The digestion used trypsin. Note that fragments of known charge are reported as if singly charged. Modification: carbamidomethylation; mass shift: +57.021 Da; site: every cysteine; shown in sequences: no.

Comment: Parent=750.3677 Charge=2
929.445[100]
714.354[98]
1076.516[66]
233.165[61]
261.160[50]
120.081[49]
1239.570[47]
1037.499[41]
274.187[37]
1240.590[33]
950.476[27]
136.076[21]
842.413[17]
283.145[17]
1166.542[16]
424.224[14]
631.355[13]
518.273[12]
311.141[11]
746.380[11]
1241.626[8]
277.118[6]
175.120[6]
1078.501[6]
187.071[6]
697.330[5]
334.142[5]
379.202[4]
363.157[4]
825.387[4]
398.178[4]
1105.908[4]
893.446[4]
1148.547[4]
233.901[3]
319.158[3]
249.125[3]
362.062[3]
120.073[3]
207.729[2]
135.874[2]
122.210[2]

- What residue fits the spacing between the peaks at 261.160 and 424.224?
  Here the gap is 163.064, a match for tyrosine (Y) with its residue mass of 163.063.

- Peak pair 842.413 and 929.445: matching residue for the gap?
  Measured gap 87.032 versus residue mass 87.032: a match to serine (S).

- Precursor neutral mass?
  Evaluating 2 × (m/z − 1.00728) gives 1498.721 Da.

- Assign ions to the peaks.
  {"175.120": "y1 +R", "274.187": "y2 +V", "714.354": "y6", "842.413": "y7 +Q", "929.445": "y8 +S", "1076.516": "y9 +F", "1239.570": "y10 +Y", "261.160": "b2 +FI", "424.224": "b3 +Y", "697.330": "y6-NH3", "825.387": "y7-NH3", "233.165": "a2", "283.145": "internal YF-CO", "311.141": "internal YF", "120.081": "imm(F)", "136.076": "imm(Y)"}

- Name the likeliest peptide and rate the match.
  FIYFSQPNNDVR
Confidence in the match: 99%

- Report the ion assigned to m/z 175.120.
  That peak, m/z 175.120, is y1: the last residue (R), charge 1+.